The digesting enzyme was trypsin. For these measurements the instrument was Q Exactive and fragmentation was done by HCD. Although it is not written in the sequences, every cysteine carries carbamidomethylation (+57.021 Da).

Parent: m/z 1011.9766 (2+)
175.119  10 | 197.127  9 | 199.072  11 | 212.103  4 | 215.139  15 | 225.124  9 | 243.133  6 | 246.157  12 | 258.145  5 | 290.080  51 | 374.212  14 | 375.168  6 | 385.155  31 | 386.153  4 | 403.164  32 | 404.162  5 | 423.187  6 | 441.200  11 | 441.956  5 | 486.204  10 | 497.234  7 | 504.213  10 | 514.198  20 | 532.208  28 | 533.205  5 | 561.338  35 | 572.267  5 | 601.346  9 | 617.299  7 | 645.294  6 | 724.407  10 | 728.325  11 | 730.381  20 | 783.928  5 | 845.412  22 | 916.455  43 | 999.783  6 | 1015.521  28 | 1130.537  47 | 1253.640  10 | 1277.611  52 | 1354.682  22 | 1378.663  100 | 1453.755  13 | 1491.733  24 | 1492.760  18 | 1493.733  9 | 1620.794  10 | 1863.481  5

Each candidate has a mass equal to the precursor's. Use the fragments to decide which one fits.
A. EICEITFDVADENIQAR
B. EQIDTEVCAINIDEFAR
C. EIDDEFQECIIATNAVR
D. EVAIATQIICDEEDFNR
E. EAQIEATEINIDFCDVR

A, sequence EICEITFDVADENIQAR. Matches (b and y ions) = 17 for A, 2 for B, 2 for C, 1 for D and 1 for E.

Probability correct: 0.99
Peak annotations: 175.119 (y1), 215.139 (a2), 225.124 (b2-H2O), 243.133 (b2), 246.157 (y2), 290.080 (int. CE), 374.212 (y3), 375.168 (a3), 385.155 (b3-H2O), 403.164 (b3), 504.213 (a4), 514.198 (b4-H2O), 532.208 (b4), 601.346 (y5), 617.299 (a5), 645.294 (b5), 728.325 (b6-H2O), 730.381 (y6), 845.412 (y7), 916.455 (y8), 1015.521 (y9), 1130.537 (y10), 1277.611 (y11), 1378.663 (y12), 1491.733 (y13), 1620.794 (y14)